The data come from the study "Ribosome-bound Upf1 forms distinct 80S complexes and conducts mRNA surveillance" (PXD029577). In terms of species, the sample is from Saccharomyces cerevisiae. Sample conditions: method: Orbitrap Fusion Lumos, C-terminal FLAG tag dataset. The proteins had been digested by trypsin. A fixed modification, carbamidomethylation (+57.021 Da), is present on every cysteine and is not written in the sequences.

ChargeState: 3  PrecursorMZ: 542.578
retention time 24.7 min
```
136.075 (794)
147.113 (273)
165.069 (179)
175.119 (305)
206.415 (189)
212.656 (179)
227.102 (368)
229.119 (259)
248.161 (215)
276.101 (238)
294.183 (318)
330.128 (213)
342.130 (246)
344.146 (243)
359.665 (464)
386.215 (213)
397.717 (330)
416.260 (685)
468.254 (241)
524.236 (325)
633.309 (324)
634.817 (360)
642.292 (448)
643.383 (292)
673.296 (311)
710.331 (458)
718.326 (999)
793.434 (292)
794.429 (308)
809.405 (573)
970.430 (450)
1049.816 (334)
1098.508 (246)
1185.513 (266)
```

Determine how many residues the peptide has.
Peptide length = 15 residues.

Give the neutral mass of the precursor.
1624.712 Da [(m/z − 1.00728) × 3].

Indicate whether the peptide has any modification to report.
None to report.

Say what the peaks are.
136.075 → immonium Y
175.119 → y1
229.119 → b2
344.146 → b3
633.309 → y5
970.430 → y8
1098.508 → y10
1185.513 → y11

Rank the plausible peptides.
LDDPSGASSYYASHR
Probability: 0.99

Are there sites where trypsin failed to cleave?
None.

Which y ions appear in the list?
y1, y5, y8, y10 and y11.